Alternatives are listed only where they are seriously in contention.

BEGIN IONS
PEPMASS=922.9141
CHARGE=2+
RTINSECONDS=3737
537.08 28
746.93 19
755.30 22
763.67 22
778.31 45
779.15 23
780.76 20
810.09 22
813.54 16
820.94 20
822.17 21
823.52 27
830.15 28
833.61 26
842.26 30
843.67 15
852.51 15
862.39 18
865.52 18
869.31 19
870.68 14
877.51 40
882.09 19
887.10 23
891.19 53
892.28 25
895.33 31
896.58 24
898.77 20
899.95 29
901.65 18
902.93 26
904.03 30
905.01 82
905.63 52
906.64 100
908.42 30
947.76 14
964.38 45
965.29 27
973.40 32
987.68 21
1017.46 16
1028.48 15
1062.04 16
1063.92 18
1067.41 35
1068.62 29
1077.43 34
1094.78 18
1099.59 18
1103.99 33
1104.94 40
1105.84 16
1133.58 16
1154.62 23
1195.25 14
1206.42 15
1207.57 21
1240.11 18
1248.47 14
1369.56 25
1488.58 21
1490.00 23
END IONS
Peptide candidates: {"SDSGEYELSVQIENM[Oxidation]K": "99%"}
Mods: oxidation on M15 | Elemental formula: C76H121N19O32S | Calculated monoisotopic mass: 1843.8146 Da | Precursor error: -0.5 ppm | Backbone bonds with an ion: 7 of 15 | Measured neutral mass: 1843.814 Da
Peak assignments:
y4 537.08
y6 778.31
y6+i 779.15
y7 877.51
y8 964.38
y8+i 965.29
b10 1067.41
y9 1077.43
y10 1206.42
y11 1369.56

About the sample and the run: The proteins had been digested by trypsin. Acquired with CID fragmentation. Fragments were measured at unit resolution, so match them within 0.5 m/z.